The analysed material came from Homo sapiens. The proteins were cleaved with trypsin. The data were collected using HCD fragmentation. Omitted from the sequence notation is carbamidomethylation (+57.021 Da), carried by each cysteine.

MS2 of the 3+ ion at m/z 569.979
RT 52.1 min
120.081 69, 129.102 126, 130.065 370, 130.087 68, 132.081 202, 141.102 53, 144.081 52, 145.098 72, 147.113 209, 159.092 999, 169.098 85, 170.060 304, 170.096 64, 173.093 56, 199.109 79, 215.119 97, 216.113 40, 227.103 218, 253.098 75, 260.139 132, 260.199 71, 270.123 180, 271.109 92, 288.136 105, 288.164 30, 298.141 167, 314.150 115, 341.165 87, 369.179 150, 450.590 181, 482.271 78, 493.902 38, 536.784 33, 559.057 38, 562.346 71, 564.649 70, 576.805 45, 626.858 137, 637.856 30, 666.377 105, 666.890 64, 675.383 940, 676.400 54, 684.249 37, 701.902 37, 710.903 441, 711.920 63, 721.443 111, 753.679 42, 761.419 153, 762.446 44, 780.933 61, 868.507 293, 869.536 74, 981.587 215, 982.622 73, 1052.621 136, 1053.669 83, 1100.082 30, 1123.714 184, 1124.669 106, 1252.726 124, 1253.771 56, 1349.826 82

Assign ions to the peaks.
147.113 y1 +K, 260.199 y2 +I, 721.443 y6, 868.507 y7 +F, 981.587 y8 +L, 1052.621 y9 +A, 562.346 y10++ +A, 1252.726 y11 +E, 626.858 y11++, 675.383 y12++ +P, 450.590 y12+++, 710.903 y13++ +A, 761.419 y14++ +T, 288.136 b2 +WT, 129.102 y1-H2O, 130.087 y1-NH3, 666.377 y12-H2O++, 701.902 y13-H2O++, 270.123 b2-H2O, 341.165 b3-H2O, 260.139 a2, 141.102 int. AP-CO, 145.098 int. TA-CO, 169.098 int. AP, 173.093 int. TA, 199.109 int. PE-CO, 227.103 int. PE, 298.141 int. APE, 369.179 int. APEA, 120.081 imm. F, 159.092 imm. W

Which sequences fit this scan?
1. WTAPEAALFGRFTIK - secure